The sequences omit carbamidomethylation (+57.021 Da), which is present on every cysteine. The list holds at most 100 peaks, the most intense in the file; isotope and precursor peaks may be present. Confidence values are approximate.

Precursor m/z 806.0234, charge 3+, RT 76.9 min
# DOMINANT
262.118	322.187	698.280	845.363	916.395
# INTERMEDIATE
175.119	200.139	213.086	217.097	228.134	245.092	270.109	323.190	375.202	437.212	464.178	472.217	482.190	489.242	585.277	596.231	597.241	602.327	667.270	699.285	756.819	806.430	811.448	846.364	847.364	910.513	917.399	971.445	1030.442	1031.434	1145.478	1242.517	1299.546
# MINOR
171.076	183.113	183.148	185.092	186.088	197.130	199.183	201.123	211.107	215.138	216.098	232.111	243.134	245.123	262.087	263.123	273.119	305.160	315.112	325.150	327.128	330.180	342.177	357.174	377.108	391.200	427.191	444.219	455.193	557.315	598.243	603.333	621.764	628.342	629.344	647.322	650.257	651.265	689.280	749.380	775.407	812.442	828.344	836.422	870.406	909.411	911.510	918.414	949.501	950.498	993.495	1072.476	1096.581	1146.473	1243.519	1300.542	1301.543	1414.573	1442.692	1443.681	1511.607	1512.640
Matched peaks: 175.119 [y1 +R], 322.187 [y2 +F], 437.212 [y3 +D], 597.241 [y4 +C], 698.280 [y5 +T], 845.363 [y6 +F], 916.395 [y7 +A], 1030.442 [y8 +N], 1145.478 [y9 +D], 1242.517 [y10 +P], 621.764 [y10²⁺], 1299.546 [y11 +G], 1414.573 [y12 +D], 1511.607 [y13 +P], 262.118 [b2 +FN], 375.202 [b3 +I], 489.242 [b4 +N], 602.327 [b5 +I], 305.160 [y2-NH3], 828.344 [y6-NH3], 245.092 [b2-NH3], 472.217 [b4-NH3], 185.092 [int. SP], 186.088 [int. NA], 200.139 [int. NI-CO], 213.086 [int. PD], 215.138 [int. IE-CO], 228.134 [int. NI], 243.134 [int. IE], 262.087 [int. TC], 270.109 [int. PDG], 327.128 [int. PDN], 342.177 [int. NIN], 357.174 [int. NIE], 482.190 [int. PDGPD], 596.231 [int. PDGPDN], 263.123 [b2 isotope], 323.190 [y2 isotope], 598.243 [y4 isotope], 603.333 [b5 isotope], 699.285 [y5 isotope], 846.364 [y6 isotope], 847.364 [y6 2nd isotope], 917.399 [y7 isotope], 1146.473 [y9 isotope], 1243.519 [y10 isotope], 1300.542 [y11 isotope], 1301.543 [y11 2nd isotope]
Best hit: FNINIESSPDGPDNAFTCDFR (0.99)
Modified residues: only the fixed ones
Elemental formula: C104H150N28O37S
Calculated monoisotopic mass: 2415.0437 Da
Precursor mass error: +1.9 ppm
Matched intensity: 72%
Protein: Galectin (DPMN_130760, A0A9D4H5P5)
Taxon: Dreissena polymorpha
Neutral mass: 2415.048 Da

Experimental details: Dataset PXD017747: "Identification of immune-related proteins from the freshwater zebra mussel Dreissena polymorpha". Sample origin: Dreissena polymorpha. The peptides result from digestion with trypsin. Mass spectrometer used: Q Exactive HF.